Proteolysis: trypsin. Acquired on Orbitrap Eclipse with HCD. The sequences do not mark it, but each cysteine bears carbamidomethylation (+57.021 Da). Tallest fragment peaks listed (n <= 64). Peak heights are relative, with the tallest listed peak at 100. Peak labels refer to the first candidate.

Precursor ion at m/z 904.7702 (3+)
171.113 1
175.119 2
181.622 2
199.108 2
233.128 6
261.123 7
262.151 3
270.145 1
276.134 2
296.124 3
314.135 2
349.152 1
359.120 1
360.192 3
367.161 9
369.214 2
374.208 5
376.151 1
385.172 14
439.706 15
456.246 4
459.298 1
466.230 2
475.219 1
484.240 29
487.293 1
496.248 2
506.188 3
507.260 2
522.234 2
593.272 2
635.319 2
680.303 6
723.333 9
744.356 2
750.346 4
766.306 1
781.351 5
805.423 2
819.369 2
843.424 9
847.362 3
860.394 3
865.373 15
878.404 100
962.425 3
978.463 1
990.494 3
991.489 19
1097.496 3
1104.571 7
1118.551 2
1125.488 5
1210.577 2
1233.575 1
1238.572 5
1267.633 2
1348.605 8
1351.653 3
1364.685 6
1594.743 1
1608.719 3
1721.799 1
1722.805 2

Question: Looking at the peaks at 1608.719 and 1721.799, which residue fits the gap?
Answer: That is a gap of 113.080, so it matches leucine or isoleucine (L/I) (residue mass 113.084).

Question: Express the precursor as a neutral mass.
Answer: 2711.289 Da. Working: subtract the proton mass 1.00728 from the m/z, then multiply by 3.

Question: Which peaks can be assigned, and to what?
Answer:
  175.119 y1
  262.151 y2
  522.234 y4
  593.272 y5
  680.303 y6
  781.351 y7
  878.404 y8
  439.706 y8(2+)
  991.489 y9
  496.248 y9(2+)
  1104.571 y10
  1267.633 y11
  1364.685 y12
  1594.743 y14
  1722.805 y15
  314.135 b3
  385.172 b4
  484.240 b5
  744.356 b7
  843.424 b8
  990.494 b9
  1118.551 b10
  1233.575 b11
  1348.605 b12
  1608.719 b14
  1721.799 b15
  860.394 y8-H2O
  296.124 b3-H2O
  367.161 b4-H2O
  466.230 b5-H2O
  456.246 a5
  171.113 int AV
  199.108 int PT
  233.128 int PY-CO
  261.123 int PY
  270.145 int PTA
  276.134 int FQ
  359.120 int QDD
  360.192 int VPY
  369.214 int PTAV
  374.208 int PYL
  376.151 int DPY
  487.293 int PYLI
  506.188 int FQDD
  507.260 int PYVF
  635.319 int PYVFQ
  750.346 int PYVFQD

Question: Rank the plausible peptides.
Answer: DPTAVPYVFQDDPYLIPTSAMESR (confidence 0.99)

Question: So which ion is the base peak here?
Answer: The peak at m/z 878.404 is the ion y8, which here means the last 8 residues (PTSAMESR), charge 1+.

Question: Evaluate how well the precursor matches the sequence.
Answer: The error is +3.6 ppm, given a calculated m/z of 904.7669.

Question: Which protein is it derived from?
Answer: Small ribosomal subunit protein mS39 (Ptcd3, A0A8C2LV87), residues 81 to 104.